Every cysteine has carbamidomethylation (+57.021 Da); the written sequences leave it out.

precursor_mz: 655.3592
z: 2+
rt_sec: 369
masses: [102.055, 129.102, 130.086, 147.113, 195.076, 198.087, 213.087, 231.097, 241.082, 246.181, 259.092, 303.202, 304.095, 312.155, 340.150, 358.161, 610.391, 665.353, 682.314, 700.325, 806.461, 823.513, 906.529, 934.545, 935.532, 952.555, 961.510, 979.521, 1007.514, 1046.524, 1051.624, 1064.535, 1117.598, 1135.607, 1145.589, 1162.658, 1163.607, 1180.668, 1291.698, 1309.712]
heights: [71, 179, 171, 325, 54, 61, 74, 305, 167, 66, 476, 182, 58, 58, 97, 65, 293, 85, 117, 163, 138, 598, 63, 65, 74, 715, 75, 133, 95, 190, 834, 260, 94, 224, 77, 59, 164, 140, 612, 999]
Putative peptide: EEVEGRPPIGVK
Chance of being right: 99%
Mods: none
Elemental formula: C57H96N16O19
Calculated mass: 1308.7038 Da
Precursor error: +0.1 ppm
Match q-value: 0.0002
Precursor neutral mass: 1308.704 Da
Assignments:
ion	m/z
y1	147.113
y2	246.181
y3	303.202
y6	610.391
y8	823.513
y9	952.555
y10	1051.624
y11	1180.668
b2	259.092
b3	358.161
b6	700.325
b9	1007.514
b10	1064.535
b11	1163.607
y1-H2O	129.102
y1-NH3	130.086
y9-H2O	934.545
y9-NH3	935.532
y11-H2O	1162.658
b2-H2O	241.082
b3-H2O	340.150
b6-H2O	682.314
b10-H2O	1046.524
b11-H2O	1145.589
a1	102.055
a2	231.097
a9	979.521
a11	1135.607
precursor	1309.712

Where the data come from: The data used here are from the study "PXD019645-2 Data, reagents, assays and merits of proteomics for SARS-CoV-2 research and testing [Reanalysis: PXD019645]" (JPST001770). The study provides deep-scale proteomes of cell lines used in SARS-CoV-2 research (Calu-3, Caco-2, ACE2-transfected A549 and Vero E6) and follows proteome changes in Vero E6 cells on viral infection. It also builds spectral libraries for DIA and PRM assays of SARS-CoV-2 proteins. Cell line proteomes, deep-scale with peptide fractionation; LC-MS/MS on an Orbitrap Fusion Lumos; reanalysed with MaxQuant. Cleavage enzyme: trypsin. The data come from Orbitrap Fusion Lumos.